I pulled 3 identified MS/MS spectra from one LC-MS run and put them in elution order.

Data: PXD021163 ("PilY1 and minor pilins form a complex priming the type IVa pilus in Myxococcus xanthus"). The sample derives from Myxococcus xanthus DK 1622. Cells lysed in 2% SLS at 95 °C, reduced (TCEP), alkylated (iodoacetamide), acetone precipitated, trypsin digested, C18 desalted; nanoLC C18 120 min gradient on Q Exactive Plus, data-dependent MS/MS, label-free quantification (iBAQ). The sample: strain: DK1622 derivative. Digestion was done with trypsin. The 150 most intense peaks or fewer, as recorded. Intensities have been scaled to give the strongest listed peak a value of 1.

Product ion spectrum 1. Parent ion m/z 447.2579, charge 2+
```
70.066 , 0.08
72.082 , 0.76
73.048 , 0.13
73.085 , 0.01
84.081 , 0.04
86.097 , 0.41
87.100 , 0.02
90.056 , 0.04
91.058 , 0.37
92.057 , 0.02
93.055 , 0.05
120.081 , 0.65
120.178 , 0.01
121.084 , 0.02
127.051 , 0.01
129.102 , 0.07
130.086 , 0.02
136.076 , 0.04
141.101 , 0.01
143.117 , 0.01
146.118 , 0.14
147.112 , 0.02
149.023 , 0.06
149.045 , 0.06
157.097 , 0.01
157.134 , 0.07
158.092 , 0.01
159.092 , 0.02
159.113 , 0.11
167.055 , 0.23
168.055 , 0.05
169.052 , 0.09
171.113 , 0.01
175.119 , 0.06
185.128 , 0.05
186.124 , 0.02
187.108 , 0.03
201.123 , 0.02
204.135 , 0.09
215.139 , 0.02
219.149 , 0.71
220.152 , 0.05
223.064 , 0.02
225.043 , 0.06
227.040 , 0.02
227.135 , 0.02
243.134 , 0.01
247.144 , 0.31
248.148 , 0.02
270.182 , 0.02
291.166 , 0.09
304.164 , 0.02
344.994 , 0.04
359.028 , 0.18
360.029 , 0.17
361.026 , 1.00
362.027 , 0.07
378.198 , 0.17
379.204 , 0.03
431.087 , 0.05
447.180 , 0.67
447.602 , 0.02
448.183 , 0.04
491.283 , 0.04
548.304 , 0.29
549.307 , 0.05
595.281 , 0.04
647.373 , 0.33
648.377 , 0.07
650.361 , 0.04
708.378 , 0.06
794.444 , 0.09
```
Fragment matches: 147.112 [y1] | 204.135 [y2] | 291.166 [y3] | 378.198 [y4] | 491.283 [y5] | 548.304 [y6] | 647.373 [y7] | 794.444 [y8] | 247.144 [b2] | 129.102 [y1-H2O] | 130.086 [y1-NH3] | 186.124 [y2-H2O] | 187.108 [y2-NH3] | 219.149 [a2] | 143.117 [int GI-CO] | 157.097 [int VG] | 171.113 [int GI] | 201.123 [int IS] | 270.182 [int VGI] | 304.164 [int FVG] | 72.082 [imm(V)] | 84.081 [imm(K-NH3)] | 86.097 [imm(L/I)] | 120.081 [imm(F)] | 73.085 [imm(V) isotope] | 87.100 [imm(L/I) isotope] | 121.084 [imm(F) isotope] | 220.152 [a2 isotope] | 248.148 [b2 isotope] | 379.204 [y4 isotope] | 549.307 [y6 isotope] | 648.377 [y7 isotope]
Peptide call: VFVGISSGK [secure]
Order taken from the database: none

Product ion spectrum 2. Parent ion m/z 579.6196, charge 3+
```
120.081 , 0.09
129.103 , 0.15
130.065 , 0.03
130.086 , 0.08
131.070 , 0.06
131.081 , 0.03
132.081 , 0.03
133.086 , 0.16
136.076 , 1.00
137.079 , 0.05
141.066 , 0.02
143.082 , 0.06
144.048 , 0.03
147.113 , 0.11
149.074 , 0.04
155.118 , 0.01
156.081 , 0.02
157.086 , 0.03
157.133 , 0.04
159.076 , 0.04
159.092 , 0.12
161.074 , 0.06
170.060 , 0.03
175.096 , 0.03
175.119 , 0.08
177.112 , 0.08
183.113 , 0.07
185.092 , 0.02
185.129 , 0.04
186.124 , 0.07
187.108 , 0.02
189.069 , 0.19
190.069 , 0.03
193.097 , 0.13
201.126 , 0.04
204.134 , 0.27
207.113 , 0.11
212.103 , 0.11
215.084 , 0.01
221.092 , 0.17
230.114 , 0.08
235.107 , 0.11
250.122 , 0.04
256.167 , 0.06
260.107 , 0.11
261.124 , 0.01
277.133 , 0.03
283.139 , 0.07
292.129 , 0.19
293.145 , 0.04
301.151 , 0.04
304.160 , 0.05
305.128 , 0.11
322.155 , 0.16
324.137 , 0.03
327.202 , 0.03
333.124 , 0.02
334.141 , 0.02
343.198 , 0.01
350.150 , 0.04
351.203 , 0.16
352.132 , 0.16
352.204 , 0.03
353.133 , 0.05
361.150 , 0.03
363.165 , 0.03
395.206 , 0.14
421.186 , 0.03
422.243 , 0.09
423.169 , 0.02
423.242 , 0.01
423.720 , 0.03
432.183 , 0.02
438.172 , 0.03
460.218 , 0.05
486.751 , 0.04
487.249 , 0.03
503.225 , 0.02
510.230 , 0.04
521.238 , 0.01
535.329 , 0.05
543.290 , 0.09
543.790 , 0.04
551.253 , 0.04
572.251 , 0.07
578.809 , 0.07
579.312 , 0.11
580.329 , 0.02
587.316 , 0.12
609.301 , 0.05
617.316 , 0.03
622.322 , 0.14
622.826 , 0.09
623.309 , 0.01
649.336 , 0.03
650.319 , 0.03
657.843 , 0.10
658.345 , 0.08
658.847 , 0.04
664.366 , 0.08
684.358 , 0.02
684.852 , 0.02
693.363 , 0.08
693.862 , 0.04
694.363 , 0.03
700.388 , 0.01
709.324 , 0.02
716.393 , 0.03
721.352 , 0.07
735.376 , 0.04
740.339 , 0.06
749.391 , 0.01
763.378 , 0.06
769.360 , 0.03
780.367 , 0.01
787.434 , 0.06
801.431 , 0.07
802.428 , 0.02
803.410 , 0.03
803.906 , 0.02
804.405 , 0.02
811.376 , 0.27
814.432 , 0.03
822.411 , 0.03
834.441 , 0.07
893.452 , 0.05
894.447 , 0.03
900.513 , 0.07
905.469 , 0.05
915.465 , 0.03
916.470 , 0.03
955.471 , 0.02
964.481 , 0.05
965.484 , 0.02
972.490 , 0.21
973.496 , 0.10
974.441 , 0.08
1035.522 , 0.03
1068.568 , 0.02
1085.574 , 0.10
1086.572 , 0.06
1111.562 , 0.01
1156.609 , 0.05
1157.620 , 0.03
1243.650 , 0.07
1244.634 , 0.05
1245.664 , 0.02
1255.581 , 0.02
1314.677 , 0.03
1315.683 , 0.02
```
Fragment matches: 147.113 [y1] | 204.134 [y2] | 351.203 [y3] | 422.243 [y4] | 535.329 [y5] | 664.366 [y6] | 801.431 [y7] | 915.465 [y8] | 972.490 [y9] | 486.751 [y9 2+] | 1085.574 [y10] | 543.290 [y10 2+] | 1156.609 [y11] | 1243.650 [y12] | 622.322 [y12 2+] | 1314.677 [y13] | 657.843 [y13 2+] | 693.363 [y14 2+] | 803.410 [y16 2+] | 189.069 [b2] | 352.132 [b3] | 423.169 [b4] | 129.103 [y1-H2O] | 130.086 [y1-NH3] | 186.124 [y2-H2O] | 187.108 [y2-NH3] | 955.471 [y9-NH3] | 649.336 [y13-NH3 2+] | 684.358 [y14-H2O 2+] | 684.852 [y14-NH3 2+] | 161.074 [a2] | 324.137 [a3] | 131.081 [int AS-CO] | 141.066 [int AS-H2O] | 143.082 [int AA] | 157.133 [int AL-CO] | 159.076 [int AS] | 185.129 [int AL] | 193.097 [int GY-CO] | 207.113 [int YA-CO] | 212.103 [int AAS-H2O] | 221.092 [int GY] | 230.114 [int AAS] | 235.107 [int YA] | 292.129 [int GYA] | 301.151 [int AASA] | 343.198 [int ASAL] | 363.165 [int GYAA] | 438.172 [int GNHE] | 120.081 [imm(F)] | 136.076 [imm(Y)] | 137.079 [imm(Y) isotope] | 352.204 [y3 isotope] | 353.133 [b3 isotope] | 487.249 [y9 2+ isotope] | 543.790 [y10 2+ isotope] | 622.826 [y12 2+ isotope] | 658.345 [y13 2+ isotope] | 658.847 [y13 2+ 2nd isotope] | 693.862 [y14 2+ isotope] | 694.363 [y14 2+ 2nd isotope] | 802.428 [y7 isotope] | 803.906 [y16 2+ isotope] | 804.405 [y16 2+ 2nd isotope] | 916.470 [y8 isotope] | 973.496 [y9 isotope] | 1086.572 [y10 isotope] | 1157.620 [y11 isotope] | 1315.683 [y13 isotope]
Peptide call: MGYAASALGNHELAFGK [secure]
Order taken from the database: none

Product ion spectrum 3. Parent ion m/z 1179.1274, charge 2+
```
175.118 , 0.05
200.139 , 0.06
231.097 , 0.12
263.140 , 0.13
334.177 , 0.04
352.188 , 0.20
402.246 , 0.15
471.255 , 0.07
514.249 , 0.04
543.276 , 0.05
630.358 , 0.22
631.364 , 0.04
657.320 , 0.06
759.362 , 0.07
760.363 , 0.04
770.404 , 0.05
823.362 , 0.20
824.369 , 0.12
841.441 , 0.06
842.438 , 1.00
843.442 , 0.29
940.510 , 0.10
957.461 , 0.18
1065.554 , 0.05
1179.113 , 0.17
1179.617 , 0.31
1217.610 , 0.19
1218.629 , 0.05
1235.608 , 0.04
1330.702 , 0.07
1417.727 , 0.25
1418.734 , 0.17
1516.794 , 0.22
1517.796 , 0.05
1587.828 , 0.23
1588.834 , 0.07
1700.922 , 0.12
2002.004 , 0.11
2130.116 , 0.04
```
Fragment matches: 175.118 [y1] | 402.246 [y3] | 630.358 [y5] | 842.438 [y7] | 957.461 [y8] | 1217.610 [y10] | 1330.702 [y11] | 1417.727 [y12] | 1516.794 [y13] | 1587.828 [y14] | 1700.922 [y15] | 2002.004 [y18] | 2130.116 [y19] | 1065.554 [y19 2+] | 471.255 [b4] | 657.320 [b6] | 770.404 [b7] | 841.441 [b8] | 940.510 [b9] | 200.139 [a2] | 1179.113 [prec 2+] | 631.364 [y5 isotope] | 843.442 [y7 isotope] | 1179.617 [prec 2+ isotope] | 1418.734 [y12 isotope] | 1517.796 [y13 isotope] | 1588.834 [y14 isotope]
Peptide call: NLKDGEIAVSLFIDPDLDQVR [probable]
Order taken from the database: N1-L2, G5-E6, F12-I13, P15-D16, L17-D18, Q19-V20